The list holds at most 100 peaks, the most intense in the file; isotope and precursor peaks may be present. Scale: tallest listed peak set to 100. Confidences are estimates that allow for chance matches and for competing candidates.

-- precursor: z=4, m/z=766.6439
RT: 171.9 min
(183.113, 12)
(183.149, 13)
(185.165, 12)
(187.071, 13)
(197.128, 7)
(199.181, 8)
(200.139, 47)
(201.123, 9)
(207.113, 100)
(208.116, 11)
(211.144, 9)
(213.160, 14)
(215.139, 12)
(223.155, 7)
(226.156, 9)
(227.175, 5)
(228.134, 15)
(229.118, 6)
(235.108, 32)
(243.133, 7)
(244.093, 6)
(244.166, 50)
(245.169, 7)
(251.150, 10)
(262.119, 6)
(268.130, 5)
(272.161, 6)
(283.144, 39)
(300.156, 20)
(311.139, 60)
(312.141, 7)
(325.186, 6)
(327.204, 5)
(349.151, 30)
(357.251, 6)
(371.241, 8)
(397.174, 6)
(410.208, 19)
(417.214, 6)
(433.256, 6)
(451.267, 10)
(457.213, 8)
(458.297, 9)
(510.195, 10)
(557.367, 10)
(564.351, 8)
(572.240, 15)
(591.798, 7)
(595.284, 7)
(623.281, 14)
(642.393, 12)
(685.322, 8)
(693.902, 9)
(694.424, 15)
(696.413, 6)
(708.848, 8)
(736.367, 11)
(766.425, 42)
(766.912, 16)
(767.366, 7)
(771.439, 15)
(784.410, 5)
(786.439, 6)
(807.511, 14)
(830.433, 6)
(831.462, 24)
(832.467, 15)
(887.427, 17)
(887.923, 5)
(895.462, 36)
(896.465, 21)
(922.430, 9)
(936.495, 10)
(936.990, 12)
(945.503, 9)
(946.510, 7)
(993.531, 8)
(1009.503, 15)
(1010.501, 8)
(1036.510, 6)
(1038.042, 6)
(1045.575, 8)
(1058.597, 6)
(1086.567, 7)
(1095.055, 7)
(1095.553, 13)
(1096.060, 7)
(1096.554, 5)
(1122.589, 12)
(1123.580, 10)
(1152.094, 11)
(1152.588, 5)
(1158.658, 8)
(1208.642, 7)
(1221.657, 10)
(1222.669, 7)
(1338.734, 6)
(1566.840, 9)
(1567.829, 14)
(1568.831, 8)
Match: SFNIGEIIDQEHIGATYDN[Ammonia-loss]GVLHVTLPK, 65%
Observed mass: 3062.546 Da
Peaks accounted for:
a2 207.113
y2 244.166
b2 235.108
b3 349.151
IGE internal 300.156
y6 694.424
y15 1567.829
y7 807.511
y20++ 1095.553
y21++ 1152.094
a2 isotope 208.116
y5 557.367
LHVT internal 451.267
DQEH internal 510.195
y2-H2O 226.156
y4 458.297
y15 isotope 1568.831
y2 isotope 245.169
y22++ 1208.642
y20++ isotope 1096.060
y3 357.251
y19++ 1038.042
y21++ isotope 1152.588
y15++ 784.410
y20++ 2nd isotope 1096.554

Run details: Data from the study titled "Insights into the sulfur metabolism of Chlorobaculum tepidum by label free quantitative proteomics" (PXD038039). Species of origin: Chlorobaculum tepidum TLS. The sample: material: whole cell lysate; time: 20 hours post incubation. Enzymatic digestion was performed using trypsin. Fragmentation used: HCD.